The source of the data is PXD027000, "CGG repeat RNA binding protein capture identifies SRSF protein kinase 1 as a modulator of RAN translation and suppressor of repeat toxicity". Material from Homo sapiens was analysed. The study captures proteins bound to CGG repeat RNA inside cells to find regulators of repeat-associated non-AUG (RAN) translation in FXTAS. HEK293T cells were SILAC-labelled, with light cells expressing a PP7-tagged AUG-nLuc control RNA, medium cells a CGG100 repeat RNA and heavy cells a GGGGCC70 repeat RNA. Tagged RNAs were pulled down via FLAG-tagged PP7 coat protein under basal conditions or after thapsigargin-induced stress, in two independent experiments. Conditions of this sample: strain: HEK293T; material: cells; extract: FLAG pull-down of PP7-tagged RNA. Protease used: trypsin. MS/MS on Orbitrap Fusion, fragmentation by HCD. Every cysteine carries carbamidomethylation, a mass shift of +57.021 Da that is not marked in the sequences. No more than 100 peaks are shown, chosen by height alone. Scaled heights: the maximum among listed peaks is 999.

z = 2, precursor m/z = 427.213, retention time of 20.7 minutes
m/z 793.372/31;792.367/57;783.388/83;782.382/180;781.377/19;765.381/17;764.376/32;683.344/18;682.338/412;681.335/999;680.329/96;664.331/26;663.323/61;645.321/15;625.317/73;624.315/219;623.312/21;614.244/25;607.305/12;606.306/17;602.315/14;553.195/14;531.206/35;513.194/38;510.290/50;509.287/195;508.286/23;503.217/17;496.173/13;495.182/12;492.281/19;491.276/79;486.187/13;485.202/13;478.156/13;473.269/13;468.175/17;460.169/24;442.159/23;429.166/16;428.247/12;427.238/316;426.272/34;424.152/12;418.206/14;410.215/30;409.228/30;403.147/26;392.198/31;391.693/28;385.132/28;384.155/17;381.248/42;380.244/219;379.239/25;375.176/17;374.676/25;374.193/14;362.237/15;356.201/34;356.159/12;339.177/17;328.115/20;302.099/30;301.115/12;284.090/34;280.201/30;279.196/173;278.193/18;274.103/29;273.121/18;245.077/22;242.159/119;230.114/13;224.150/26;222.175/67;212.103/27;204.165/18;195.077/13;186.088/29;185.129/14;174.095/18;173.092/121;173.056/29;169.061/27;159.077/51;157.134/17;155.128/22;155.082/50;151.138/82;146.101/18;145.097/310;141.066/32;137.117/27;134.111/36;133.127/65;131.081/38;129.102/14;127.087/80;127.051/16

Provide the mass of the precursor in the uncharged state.
852.411 Da. Working: subtract the proton mass 1.00728 from the m/z, then multiply by 2.

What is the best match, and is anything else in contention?
ATGDETGAK[Label:2H(4)]
Confidence in the match: 99%
Could also be: none

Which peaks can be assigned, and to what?
int. TG-CO = 131.08, y1-H2O = 133.13, y1-NH3 = 134.11, int. TG-H2O = 141.07, a2 = 145.10, a2 M+1 = 146.10, y1 = 151.14, b2-H2O = 155.08, int. TG = 159.08, int. GD = 173.06, b2 = 173.09, b2 M+1 = 174.10, y2-H2O = 204.17, b3-H2O = 212.10, y2 = 222.18, b3 = 230.11, int. DE = 245.08, int. TGD = 274.10, y3 = 279.20, y3 M+1 = 280.20, int. GDE-H2O = 284.09, int. GDE = 302.10, y4-H2O = 362.24, y4 = 380.24, y4 M+1 = 381.25, y8++ = 391.69, int. TGDE = 403.15, p-H2O++ = 418.21, y5-H2O = 491.28, y5-H2O M+1 = 492.28, y5 = 509.29, y5 M+1 = 510.29, y6-H2O = 606.31, y6-H2O M+1 = 607.31, b7-H2O = 614.24, y6 = 624.32, y6 M+1 = 625.32, y7-H2O = 663.32, y7-H2O M+1 = 664.33, y7 = 681.34, y7 M+1 = 682.34, y7 M+2 = 683.34, y8-H2O = 764.38, y8-H2O M+1 = 765.38, y8 = 782.38, y8 M+1 = 783.39